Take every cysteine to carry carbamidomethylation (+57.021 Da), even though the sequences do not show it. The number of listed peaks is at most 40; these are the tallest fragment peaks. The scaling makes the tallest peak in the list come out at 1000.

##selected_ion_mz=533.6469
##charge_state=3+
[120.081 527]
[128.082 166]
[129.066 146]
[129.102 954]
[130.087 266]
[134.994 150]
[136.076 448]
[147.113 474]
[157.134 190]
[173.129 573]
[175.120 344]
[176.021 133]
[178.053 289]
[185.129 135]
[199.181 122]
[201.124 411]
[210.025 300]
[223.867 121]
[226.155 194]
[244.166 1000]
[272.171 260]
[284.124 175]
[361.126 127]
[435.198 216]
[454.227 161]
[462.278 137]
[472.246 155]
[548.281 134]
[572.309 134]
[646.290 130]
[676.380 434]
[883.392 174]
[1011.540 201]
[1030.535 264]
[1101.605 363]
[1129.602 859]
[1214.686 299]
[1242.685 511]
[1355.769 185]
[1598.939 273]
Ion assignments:
| m/z | ion |
|---|---|
| 129.102 | y1-H2O |
| 130.087 | y1-NH3 |
| 136.076 | immonium Y |
| 147.113 | y1 |
| 226.155 | y2-H2O |
| 244.166 | y2 |
| 284.124 | internal-PGE |
| 435.198 | b3 |
| 454.227 | internal-PGEAV |
| 462.278 | y9²⁺ |
| 548.281 | b4 |
| 676.380 | b5 |
| 1030.535 | b9 |
| 1101.605 | a10 |
| 1129.602 | b10 |
| 1214.686 | a11 |
| 1242.685 | b11 |
| 1355.769 | b12 |
Possible sequences:
1. YRDLKPGEAVIIPK | 0.99
Chemical formula: C74H123N19O20
Precursor error: -0.2 ppm
Matched intensity: 58%
Bond coverage: 8 of 13

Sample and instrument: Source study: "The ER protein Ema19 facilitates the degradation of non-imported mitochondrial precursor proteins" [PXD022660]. Organisms in this study: Chlamydomonas reinhardtii and Saccharomyces cerevisiae. The study asks how the ER membrane protein Ema19 affects the fate of mitochondrial precursor proteins that fail to be imported in yeast. Recorded for this sample: material: cell lysate; medium: full medium with 2% glucose; extract: GFP-Trap co-immunoprecipitation, on-bead tryptic digest. The protease here was trypsin. Mass spectrometer used: Q Exactive HF. Fragments with a clear isotope pattern were recalculated as singly charged ions.